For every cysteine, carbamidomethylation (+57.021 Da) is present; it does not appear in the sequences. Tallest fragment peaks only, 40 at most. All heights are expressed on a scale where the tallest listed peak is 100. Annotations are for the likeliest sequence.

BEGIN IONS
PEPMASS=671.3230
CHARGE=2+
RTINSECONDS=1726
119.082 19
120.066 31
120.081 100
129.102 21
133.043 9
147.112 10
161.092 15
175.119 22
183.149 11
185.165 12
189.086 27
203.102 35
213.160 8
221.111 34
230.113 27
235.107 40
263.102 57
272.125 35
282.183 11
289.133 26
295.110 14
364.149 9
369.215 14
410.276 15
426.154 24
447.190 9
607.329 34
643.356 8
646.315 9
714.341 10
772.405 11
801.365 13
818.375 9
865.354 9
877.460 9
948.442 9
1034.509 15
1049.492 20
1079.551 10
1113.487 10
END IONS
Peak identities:
120.066 y1
120.081 Imm-F
133.043 Imm-C(cam)
161.092 int(ST-CO)
189.086 int(ST)
203.102 y2-H2O
221.111 y2
235.107 a2
263.102 b2
282.183 int(PLA)
289.133 int(CK)
364.149 b3
369.215 int(PLAS)
410.276 int(KPLA)
447.190 b4-H2O
877.460 y8
1034.509 b9
1079.551 y10
Proposed sequence: FDTTCKPLASTT 99%
Formula: C57H92N14O21S
Precursor mass error: +2.4 ppm
Intensity explained: 57%
Protein match: Myoferlin (MYOF, Q9NZM1)
Residues: 606-617
Species: Homo sapiens
Termini: one end was not made by the enzyme
Residues whose order the peaks leave open: F1-D2, C5-A9

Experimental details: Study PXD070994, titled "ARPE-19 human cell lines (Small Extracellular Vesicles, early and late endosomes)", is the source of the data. Organism: Homo sapiens. The study asks how LAMP2A, whose levels decline with aging, affects endosomal maturation, the protein content of endosomes and the exosome pathway in retinal pigment epithelial cells. Wild-type and knockout ARPE-19 cells were compared by label-free proteomics of small extracellular vesicles, early endosomes and late endosomes. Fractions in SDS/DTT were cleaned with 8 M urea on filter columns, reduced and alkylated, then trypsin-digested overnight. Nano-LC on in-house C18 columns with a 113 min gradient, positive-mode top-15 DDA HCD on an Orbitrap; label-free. The sample: strain: ARPE-19; material: late endosomes; genotype: wild type. The protease used was trypsin. Instrument of acquisition: Q Exactive HF.